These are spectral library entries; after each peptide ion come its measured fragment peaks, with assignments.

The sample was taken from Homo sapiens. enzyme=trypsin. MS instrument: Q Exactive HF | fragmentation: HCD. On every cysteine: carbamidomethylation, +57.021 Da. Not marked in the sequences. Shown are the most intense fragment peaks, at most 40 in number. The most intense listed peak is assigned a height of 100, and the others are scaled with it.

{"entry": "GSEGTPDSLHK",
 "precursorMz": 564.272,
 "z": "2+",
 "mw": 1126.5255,
 "masses": [102.055,110.072,112.087,117.066,127.050,129.102,130.087,145.061,147.113,158.092,174.058,175.119,195.088,204.134,217.082,217.694,217.721,240.133,245.077,245.124,256.092,258.145,262.151,266.160,276.155,284.171,289.085,303.100,338.182,356.156,374.168,391.183,484.286,546.229,555.259,556.282,696.367,836.415,854.438,983.465],
 "heights": [23.2,13.9,6.6,7.3,6.9,30.5,12.2,8.6,31.1,17.8,22.1,42.9,5.5,5.1,9.9,6.7,5.8,5.2,13.5,27.7,9.6,25.6,100.0,6.5,29.3,11.7,16.4,10.6,14.3,19.5,15.0,16.5,6.5,21.4,5.7,7.0,37.2,5.8,11.7,5.2],
 "ann": ["Imm-E","Imm-H","","a2+","b2-H2O+","y1-H2O+","y1-NH3+","b2+","y1+","","","","","","","","","","","","b3-H2O+","","","y2-H2O+","","y2+","","","internal SLH","","","","y4+","","p-H2O++","","y6+","y8-H2O+","y8+",""]}
Confidence in the match: 99%

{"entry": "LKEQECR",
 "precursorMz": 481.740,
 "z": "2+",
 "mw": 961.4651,
 "masses": [101.071,102.055,110.071,129.066,129.102,130.087,147.113,158.092,175.119,183.113,195.113,197.165,200.139,216.420,225.160,240.098,240.135,242.186,258.145,267.109,286.141,318.123,335.149,353.217,361.184,371.228,416.684,425.197,454.206,464.187,472.730,473.226,574.238,592.250,703.284,704.271,721.293,723.288,734.309,849.387],
 "heights": [1.7,1.7,6.5,2.0,100.0,2.1,2.8,2.2,7.6,1.5,1.5,2.5,2.3,4.7,3.4,1.8,4.1,8.5,2.1,2.6,2.7,2.2,11.4,1.7,1.5,4.6,6.2,26.5,1.7,5.4,2.3,2.3,1.6,17.8,6.7,3.4,64.3,2.0,2.1,6.9],
 "ann": ["Imm-Q","Imm-E","","","","","","y1-NH3+","y1+","","","","","","b2-NH3+","","internal KE-H2O","b2+","internal KE","","","y2-NH3+","y2+","b3-H2O+","","b3+","y6-NH3++","y6++","","y3+","p-H2O++","p-NH3++","y4-H2O+","y4+","y5-H2O+","y5-NH3+","y5+","","","y6+"]}
Confidence in the match: 99%